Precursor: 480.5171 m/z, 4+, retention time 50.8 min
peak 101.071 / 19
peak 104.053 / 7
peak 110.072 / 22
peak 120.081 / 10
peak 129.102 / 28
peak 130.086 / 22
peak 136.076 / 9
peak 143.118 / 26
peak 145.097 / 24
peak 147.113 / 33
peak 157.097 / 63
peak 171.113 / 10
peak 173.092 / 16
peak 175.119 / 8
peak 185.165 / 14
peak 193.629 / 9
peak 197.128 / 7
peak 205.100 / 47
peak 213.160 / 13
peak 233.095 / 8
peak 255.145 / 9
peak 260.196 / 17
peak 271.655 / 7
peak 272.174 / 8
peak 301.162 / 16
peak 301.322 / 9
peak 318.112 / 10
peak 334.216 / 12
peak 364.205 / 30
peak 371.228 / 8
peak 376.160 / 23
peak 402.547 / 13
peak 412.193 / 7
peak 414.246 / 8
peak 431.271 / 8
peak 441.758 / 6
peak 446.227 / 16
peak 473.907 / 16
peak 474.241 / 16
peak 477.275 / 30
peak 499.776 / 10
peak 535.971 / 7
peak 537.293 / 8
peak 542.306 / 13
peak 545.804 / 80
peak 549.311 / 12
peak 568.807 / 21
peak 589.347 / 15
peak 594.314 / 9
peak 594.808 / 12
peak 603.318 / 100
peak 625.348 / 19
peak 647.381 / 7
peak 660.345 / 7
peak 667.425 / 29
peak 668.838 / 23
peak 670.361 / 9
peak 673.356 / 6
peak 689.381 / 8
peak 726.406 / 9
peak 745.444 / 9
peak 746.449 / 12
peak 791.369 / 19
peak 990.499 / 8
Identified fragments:
147.113: y1 +K
260.196: y2 +I
568.807: y9^2
625.348: y10^2 +I
689.381: y11^2 +Q
301.162: b3 +GSR
414.246: b4 +I
542.306: b5 +Q
271.655: b5^2
670.361: b6 +Q
129.102: y1-18
130.086: y1-17
371.228: y3-17
101.071: imm Q
136.076: imm Y
ID: GSRIQQITRDYNVQIK
Estimated confidence: 0.90
Also possible: none found
Mods: none; Calculated mass: 1918.0385 Da; Error: +0.4 ppm; Explained intensity: 21%; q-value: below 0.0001; Protein: Vigilin (Hdlbp, Q8VDJ3); Position in protein: 893-908

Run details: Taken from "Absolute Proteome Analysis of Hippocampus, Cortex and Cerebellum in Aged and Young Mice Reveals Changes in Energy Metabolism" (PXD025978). The specimen is from Mus musculus. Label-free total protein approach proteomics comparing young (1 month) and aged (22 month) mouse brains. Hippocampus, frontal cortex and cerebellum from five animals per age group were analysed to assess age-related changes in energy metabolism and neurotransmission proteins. Sample conditions: strain: C57BL/10J; extract: SDS lysate, MED FASP LysC and trypsin digest. Proteolytic enzyme: trypsin. Instrument: Q Exactive HF; fragmentation: HCD.